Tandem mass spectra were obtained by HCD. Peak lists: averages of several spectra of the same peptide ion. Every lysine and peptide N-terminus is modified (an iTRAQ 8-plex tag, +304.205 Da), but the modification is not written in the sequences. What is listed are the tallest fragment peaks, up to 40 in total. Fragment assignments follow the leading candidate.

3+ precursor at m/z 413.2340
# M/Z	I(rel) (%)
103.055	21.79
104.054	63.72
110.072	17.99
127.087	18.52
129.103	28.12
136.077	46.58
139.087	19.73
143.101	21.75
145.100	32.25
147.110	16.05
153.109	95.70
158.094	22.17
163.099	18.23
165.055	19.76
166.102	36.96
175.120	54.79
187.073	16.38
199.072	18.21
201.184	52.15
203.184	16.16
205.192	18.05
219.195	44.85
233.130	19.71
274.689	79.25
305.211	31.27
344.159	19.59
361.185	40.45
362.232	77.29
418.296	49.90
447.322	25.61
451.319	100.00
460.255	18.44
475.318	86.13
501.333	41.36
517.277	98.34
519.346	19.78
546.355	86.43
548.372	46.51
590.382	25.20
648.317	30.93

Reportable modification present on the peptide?
No, none.

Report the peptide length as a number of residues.
9 residues in total.

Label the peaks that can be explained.
175.120	y1+ +R
361.185	y3+ +GE
460.255	y4+ +V
517.277	y5+ +G
648.317	y6+ +M
418.296	b1+ +L
519.346	b2+ +T
590.382	b3+ +A
158.094	y1-NH3+
344.159	y3-NH3+
501.333	b2-H2O+
104.054	imm(M)
305.211	whole tag

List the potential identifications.
LTAMGVGER
Confidence: near certain

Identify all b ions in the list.
b1, b2 and b3.

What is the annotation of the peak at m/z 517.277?
m/z 517.277, ion y5+, the last 5 residues (GVGER), charge 1+.

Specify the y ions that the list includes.
y1, y3, y4, y5 and y6.

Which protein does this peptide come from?
Leucine--tRNA ligase (leuS, P07813), residues 403 to 411.